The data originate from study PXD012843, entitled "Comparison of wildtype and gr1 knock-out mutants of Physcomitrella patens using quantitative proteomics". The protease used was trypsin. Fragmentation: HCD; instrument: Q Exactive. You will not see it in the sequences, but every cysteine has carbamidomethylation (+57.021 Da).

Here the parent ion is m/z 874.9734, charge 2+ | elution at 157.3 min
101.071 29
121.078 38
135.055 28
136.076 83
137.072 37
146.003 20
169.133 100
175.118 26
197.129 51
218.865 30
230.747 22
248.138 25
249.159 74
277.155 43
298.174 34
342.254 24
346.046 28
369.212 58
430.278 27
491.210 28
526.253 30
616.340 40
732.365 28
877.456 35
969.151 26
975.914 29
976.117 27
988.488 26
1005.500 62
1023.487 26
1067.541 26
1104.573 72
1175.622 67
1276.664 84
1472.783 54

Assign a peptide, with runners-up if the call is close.
YLPVTAVQNFDAAALR
Assignment confidence: firm, 99%

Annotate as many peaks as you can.
175.118 -> y1+, 430.278 -> y4+, 616.340 -> y6+, 877.456 -> y8+, 1005.500 -> y9+, 1104.573 -> y10+, 1175.622 -> y11+, 1276.664 -> y12+, 1472.783 -> y14+, 277.155 -> b2+, 988.488 -> y9-NH3+, 249.159 -> a2+, 169.133 -> int(PV-CO), 197.129 -> int(PV), 298.174 -> int(PVT), 369.212 -> int(PVTA), 101.071 -> Q immonium, 136.076 -> Y immonium

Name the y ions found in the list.
y1, y4, y6, y8, y9, y10, y11, y12 and y14.

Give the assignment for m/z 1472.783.
You are looking at y14+ at m/z 1472.783, which corresponds to the last 14 residues (PVTAVQNFDAAALR), charge 1+.